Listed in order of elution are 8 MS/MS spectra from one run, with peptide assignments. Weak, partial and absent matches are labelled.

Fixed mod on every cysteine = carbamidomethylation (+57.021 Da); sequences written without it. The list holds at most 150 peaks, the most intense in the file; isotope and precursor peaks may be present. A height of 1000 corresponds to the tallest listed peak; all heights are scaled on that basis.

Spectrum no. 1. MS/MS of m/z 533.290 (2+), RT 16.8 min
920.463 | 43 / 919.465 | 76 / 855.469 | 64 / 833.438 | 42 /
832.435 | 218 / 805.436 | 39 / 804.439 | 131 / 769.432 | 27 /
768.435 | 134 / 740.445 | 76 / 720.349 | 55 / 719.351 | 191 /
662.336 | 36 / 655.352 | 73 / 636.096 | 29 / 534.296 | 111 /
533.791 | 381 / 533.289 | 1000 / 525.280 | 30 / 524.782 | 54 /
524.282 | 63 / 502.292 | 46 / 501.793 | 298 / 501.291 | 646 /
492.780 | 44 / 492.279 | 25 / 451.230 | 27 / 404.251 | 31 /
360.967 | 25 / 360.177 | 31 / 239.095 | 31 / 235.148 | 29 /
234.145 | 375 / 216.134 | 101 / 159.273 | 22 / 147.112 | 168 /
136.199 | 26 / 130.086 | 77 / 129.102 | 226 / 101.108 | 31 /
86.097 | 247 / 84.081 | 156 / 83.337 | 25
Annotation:
  84.081 K-NH3 immonium
  86.097 L/I immonium
  101.108 K immonium
  129.102 y1-H2O
  130.086 y1-NH3
  147.112 y1
  216.134 y2-H2O
  234.145 y2
  235.148 y2 isotope
  360.177 b7 2+
  404.251 y4
  451.230 b9-H2O 2+
  501.291 precursor-CH4SO 2+
  501.793 precursor-CH4SO 2+ isotope
  502.292 precursor-CH4SO 2+ 2nd isotope
  524.282 precursor-H2O 2+
  524.782 precursor-H2O 2+ isotope
  525.280 precursor-H2O 2+ 2nd isotope
  533.289 precursor 2+
  533.791 precursor 2+ isotope
  534.296 precursor 2+ 2nd isotope
  655.352 b7-CH4SO
  662.336 b6
  719.351 b7
  720.349 b7 isotope
  768.435 b8-CH4SO
  769.432 b8-CH4SO isotope
  804.439 a8
  805.436 a8 isotope
  832.435 b8
  833.438 b8 isotope
  855.469 b9-CH4SO
  919.465 b9
  920.463 b9 isotope
Proposed sequence: RLM[Oxidation]SSAGISK (very likely, 90%)
Calculated monoisotopic mass: 1064.5648 Da
Bond coverage: 4 of 9
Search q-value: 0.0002
From protein: Manganese (Mn) catalase (BATR1942_04810, A0ABM5LVJ7)
Location: 291-300
Species: Bacillus atrophaeus

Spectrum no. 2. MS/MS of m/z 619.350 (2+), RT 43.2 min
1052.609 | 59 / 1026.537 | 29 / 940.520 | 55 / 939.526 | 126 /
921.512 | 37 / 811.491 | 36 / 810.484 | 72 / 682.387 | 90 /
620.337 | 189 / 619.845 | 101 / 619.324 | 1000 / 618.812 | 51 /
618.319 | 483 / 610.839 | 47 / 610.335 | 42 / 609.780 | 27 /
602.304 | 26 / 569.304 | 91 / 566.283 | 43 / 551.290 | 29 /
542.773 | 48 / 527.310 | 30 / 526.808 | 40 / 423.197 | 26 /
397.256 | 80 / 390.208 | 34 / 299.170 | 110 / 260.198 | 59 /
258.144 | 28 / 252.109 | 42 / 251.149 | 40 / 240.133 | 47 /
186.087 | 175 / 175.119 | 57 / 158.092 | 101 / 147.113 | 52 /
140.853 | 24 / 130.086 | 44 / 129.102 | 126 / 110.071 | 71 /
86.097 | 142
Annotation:
  86.097 L/I immonium
  110.071 H immonium
  129.102 y1-H2O
  130.086 y1-NH3
  147.113 y1
  158.092 a2
  186.087 b2
  240.133 EK-H2O internal
  251.149 HL internal
  258.144 EK internal
  260.198 y2
  299.170 b3
  397.256 y3
  423.197 IGDH internal
  526.808 y9 2+
  527.310 y9 2+ isotope
  551.290 y5-H2O
  569.304 y5
  610.839 precursor-NH3 2+
  682.387 y6
  810.484 y7
  811.491 y7 isotope
  921.512 y8-H2O
  939.526 y8
  1052.609 y9
Proposed sequence: NAIEKIGDHLK (near certain, 99%)
Calculated monoisotopic mass: 1236.6826 Da
Bond coverage: 8 of 10
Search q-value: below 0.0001
From protein: Glycerol dehydrogenase (gldA, A0ABM5LTC0)
Location: 51-61
Species: Bacillus atrophaeus

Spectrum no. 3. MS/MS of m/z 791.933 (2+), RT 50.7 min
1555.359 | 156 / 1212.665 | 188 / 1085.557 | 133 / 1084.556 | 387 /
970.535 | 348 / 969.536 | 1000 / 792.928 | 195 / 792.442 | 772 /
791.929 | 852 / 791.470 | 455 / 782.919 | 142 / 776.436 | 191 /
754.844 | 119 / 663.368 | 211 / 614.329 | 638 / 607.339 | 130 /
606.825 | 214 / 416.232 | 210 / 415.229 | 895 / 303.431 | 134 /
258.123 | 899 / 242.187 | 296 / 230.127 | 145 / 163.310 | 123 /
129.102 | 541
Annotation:
  129.102 y1-H2O
  230.127 a2
  242.187 LK internal
  258.123 b2
  415.229 y4
  416.232 y4 isotope
  606.825 y11 2+
  614.329 b5
  663.368 y12 2+
  782.919 precursor-H2O 2+
  791.929 precursor 2+
  969.536 y9
  970.535 y9 isotope
  1084.556 y10
  1085.557 y10 isotope
  1212.665 y11
Proposed sequence: AWLKDPESIKPGNK (very likely, 90%)
Calculated monoisotopic mass: 1581.8515 Da
Bond coverage: 5 of 13
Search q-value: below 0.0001
From protein: Cytochrome c oxidase subunit 2 (BATR1942_05220, A0ABM5LVZ4)
Location: 315-328
Species: Bacillus atrophaeus

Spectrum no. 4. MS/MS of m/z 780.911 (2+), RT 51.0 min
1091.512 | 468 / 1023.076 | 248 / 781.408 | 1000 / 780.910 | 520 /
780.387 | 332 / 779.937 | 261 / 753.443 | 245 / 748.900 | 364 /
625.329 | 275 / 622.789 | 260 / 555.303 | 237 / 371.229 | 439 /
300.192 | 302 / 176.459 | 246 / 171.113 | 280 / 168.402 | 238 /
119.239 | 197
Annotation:
  300.192 b3
  371.229 b4
  780.910 precursor 2+
  1091.512 y10
Proposed sequence: SIVAVGNDAKNM[Oxidation]IGR (toss-up, 60%) / none of these (toss-up, 40%)

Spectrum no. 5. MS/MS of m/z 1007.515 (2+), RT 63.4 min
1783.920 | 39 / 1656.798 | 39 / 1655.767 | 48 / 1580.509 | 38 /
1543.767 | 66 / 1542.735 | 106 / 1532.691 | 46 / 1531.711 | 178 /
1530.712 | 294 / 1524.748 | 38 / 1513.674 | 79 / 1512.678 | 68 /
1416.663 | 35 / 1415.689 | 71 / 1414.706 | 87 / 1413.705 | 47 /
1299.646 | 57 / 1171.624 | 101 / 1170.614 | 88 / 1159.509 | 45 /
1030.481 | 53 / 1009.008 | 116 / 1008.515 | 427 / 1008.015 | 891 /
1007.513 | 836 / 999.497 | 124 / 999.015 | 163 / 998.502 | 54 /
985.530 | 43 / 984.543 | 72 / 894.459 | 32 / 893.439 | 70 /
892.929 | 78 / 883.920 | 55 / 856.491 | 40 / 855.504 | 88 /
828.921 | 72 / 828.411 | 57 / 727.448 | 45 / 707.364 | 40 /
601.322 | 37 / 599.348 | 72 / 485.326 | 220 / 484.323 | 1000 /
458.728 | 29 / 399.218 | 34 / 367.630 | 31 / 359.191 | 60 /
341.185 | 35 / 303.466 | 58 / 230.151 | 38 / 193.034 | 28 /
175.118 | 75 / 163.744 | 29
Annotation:
  175.118 y1
  230.151 b2
  341.185 b3-H2O
  359.191 b3
  484.323 y4
  485.326 y4 isotope
  599.348 y5
  601.322 b5
  707.364 y11 2+
  727.448 y6
  828.411 y13 2+
  855.504 y7
  883.920 y14-H2O 2+
  892.929 y14 2+
  893.439 y14 2+ isotope
  984.543 y8
  998.502 precursor-H2O 2+
  999.015 precursor-NH3 2+
  1007.513 precursor 2+
  1008.015 precursor 2+ isotope
  1008.515 precursor 2+ 2nd isotope
  1009.008 precursor 2+ 3rd isotope
  1030.481 b8
  1159.509 b9
  1170.614 y9
  1171.624 y9 isotope
  1299.646 y10
  1413.705 y11
  1415.689 b11
  1512.678 b12-H2O
  1513.674 b12-NH3
  1524.748 y12-H2O
  1530.712 b12
  1531.711 b12 isotope
  1542.735 y12
Proposed sequence: TKEIENEWEQKDPLVR (near certain, 99%)
Calculated monoisotopic mass: 2013.0167 Da
Bond coverage: 12 of 15
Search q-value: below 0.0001
From protein: Pyruvate dehydrogenase E1 component subunit alpha (BATR1942_05060, A0ABN3Z841)
Location: 286-301
Species: Bacillus atrophaeus

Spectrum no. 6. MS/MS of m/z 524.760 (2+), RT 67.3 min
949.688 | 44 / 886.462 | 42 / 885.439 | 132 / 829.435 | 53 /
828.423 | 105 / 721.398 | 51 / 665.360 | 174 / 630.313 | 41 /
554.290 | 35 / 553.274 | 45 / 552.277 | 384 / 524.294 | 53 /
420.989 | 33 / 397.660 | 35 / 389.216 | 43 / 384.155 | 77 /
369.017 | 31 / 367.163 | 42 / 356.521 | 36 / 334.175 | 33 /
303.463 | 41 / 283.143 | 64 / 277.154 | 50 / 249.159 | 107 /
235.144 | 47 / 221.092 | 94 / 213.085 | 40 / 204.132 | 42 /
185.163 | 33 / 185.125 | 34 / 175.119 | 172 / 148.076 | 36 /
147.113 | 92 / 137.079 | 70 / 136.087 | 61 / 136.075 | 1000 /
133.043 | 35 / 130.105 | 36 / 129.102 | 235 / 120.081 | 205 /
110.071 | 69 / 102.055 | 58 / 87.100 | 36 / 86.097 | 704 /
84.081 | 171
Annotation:
  86.097 L/I immonium
  87.100 L/I immonium isotope
  136.075 Y immonium
  137.079 Y immonium isotope
  175.119 y1
  221.092 b2
  249.159 YI-CO internal
  277.154 YI internal
  334.175 GYI internal
  384.155 b3
  389.216 y3
  552.277 y4
  665.360 y5
  828.423 y6
  885.439 y7
Proposed sequence: YGYIYVDR (near certain, 99%)
Calculated monoisotopic mass: 1047.5025 Da
Bond coverage: 6 of 7
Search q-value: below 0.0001
From protein: Aryl-phospho-beta-d-glucosidase (BATR1942_17655, A0ABN3ZHN1)
Location: 432-439
Species: Bacillus atrophaeus

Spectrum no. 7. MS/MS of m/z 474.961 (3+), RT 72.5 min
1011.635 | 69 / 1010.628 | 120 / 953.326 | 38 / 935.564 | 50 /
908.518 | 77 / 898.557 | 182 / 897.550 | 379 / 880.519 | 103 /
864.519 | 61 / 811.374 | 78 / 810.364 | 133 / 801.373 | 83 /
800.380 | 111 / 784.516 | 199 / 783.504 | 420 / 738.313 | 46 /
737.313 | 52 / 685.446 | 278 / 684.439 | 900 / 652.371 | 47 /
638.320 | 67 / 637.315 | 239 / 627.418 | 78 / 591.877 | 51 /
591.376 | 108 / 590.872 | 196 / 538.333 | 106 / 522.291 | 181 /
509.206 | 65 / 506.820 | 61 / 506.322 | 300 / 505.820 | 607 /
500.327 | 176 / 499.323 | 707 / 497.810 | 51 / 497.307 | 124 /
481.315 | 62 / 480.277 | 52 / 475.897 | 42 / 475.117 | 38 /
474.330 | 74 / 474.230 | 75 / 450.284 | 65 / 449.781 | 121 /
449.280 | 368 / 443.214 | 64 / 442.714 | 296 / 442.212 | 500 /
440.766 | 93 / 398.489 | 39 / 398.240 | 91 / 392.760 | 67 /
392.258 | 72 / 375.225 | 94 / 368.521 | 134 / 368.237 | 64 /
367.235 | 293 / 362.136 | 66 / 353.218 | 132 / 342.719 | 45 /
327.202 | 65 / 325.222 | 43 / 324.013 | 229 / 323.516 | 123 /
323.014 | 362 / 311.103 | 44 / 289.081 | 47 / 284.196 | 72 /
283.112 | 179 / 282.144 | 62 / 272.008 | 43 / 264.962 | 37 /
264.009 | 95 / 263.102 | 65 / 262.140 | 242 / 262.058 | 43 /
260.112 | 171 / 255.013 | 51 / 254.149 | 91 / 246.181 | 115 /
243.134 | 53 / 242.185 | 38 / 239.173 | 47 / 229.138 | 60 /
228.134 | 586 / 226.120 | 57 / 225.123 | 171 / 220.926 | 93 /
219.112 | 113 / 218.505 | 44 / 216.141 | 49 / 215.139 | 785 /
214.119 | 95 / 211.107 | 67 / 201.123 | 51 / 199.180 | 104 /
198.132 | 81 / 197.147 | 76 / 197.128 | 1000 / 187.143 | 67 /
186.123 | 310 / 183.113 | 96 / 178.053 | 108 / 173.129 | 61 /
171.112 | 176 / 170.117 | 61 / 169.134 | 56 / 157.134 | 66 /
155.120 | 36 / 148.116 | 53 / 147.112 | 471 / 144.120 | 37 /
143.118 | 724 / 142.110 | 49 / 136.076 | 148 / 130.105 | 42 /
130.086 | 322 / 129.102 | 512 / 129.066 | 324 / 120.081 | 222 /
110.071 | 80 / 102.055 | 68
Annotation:
  102.055 a1
  129.102 y1-H2O
  130.086 y1-NH3
  130.105 y1-H2O isotope
  147.112 y1
  148.116 y1 isotope
  173.129 y3 2+
  215.139 a2
  216.141 a2 isotope
  225.123 b2-H2O
  243.134 b2
  246.181 y2
  254.149 PGV internal
  282.144 b3-H2O
  284.196 IGI internal
  327.202 INV internal
  342.719 y7 2+
  353.218 PGVV internal
  392.258 y8 2+
  392.760 y8 2+ isotope
  398.240 GIIN internal
  440.766 y9-NH3 2+
  449.280 y9 2+
  449.781 y9 2+ isotope
  450.284 y9 2+ 2nd isotope
  497.307 y10-NH3 2+
  497.810 y10-NH3 2+ isotope
  499.323 y5
  500.327 y5 isotope
  505.820 y10 2+
  506.322 y10 2+ isotope
  506.820 y10 2+ 2nd isotope
  590.872 y12 2+
  591.376 y12 2+ isotope
  591.877 y12 2+ 2nd isotope
  627.418 y6
  684.439 y7
  685.446 y7 isotope
  783.504 y8
  880.519 y9-NH3
  897.550 y9
  898.557 y9 isotope
  1010.628 y10
  1011.635 y10 isotope
Proposed sequence: EIGIINVGKPGVVK (near certain, 99%)
Calculated monoisotopic mass: 1421.8606 Da
Bond coverage: 10 of 13
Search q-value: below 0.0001
From protein: 4-deoxy-L-threo-5-hexosulose-uronate ketol-isomerase (kduI, A0ABM5LXV4)
Location: 75-88
Species: Bacillus atrophaeus

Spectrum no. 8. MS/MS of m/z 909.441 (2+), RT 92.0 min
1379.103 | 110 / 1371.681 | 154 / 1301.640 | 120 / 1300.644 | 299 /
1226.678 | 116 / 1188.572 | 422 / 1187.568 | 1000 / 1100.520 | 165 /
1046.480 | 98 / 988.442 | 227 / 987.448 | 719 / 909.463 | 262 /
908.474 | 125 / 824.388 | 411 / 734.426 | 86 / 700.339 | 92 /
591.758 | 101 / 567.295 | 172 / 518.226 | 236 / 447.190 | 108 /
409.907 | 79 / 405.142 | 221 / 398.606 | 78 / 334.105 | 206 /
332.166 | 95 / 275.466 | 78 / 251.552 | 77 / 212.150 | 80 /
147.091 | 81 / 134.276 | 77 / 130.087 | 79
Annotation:
  334.105 ADM[Oxidation] internal
  405.142 ADM[Oxidation]A internal
  447.190 b4
  518.226 b5
  567.295 y5
  700.339 b7-H2O
  824.388 y8
  987.448 y9
  1100.520 y10
  1187.568 y11
  1188.572 y11 isotope
  1300.644 y12
  1301.640 y12 isotope
  1371.681 y13
Proposed sequence: IADM[Oxidation]AISIYGAESAAYR (very likely, 90%)
Calculated monoisotopic mass: 1816.8666 Da
Bond coverage: 7 of 16
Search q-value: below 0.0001
From protein: Acyl-CoA dehydrogenase (BATR1942_02810, A0ABM5LUK9)
Location: 305-321
Species: Bacillus atrophaeus

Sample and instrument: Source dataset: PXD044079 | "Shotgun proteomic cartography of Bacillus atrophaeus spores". The sample under study is from Bacillus atrophaeus ATCC 9372. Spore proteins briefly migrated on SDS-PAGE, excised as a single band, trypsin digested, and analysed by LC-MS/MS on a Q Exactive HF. Digestion was done with trypsin. Run on Q Exactive HF.